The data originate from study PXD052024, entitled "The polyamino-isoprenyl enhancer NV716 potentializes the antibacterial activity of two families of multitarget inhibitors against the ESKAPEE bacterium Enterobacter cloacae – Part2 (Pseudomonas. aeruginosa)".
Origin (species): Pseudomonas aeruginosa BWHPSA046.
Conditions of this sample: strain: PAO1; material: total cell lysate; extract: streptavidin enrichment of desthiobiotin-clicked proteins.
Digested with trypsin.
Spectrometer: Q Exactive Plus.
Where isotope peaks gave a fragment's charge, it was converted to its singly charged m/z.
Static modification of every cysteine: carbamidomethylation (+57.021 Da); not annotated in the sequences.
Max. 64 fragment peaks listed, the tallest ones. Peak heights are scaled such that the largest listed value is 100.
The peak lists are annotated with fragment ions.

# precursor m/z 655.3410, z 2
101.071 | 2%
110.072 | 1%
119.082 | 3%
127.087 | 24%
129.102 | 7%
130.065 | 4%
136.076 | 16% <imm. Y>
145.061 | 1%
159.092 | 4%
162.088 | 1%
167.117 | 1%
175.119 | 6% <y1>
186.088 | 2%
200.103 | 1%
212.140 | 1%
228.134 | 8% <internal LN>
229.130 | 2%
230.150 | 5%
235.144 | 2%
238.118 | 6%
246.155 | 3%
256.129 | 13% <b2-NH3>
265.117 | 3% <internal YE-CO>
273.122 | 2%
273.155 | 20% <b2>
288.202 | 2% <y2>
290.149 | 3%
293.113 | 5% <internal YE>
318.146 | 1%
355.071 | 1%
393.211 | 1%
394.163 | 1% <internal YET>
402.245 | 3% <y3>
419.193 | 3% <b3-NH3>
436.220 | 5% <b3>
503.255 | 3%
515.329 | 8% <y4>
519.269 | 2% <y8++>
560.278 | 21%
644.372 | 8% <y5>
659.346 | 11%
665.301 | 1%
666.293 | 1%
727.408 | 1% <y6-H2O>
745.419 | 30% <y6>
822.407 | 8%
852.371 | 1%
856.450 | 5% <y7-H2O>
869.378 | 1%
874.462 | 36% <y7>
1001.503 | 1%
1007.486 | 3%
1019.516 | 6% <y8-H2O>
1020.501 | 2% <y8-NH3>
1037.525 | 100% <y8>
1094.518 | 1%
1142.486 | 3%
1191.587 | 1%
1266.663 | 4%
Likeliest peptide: TK[+43.0058]YETELNLR, probability 90%
PTMs: carbamylation on K2
Calculated mass: 1308.6674 Da
Mass error: +0.1 ppm
Cleavages seen: 8 of 9
Protein match: Keratin, type I cytoskeletal 14 (KRT14, P02533)
Position in protein: 202-211
Species: Homo sapiens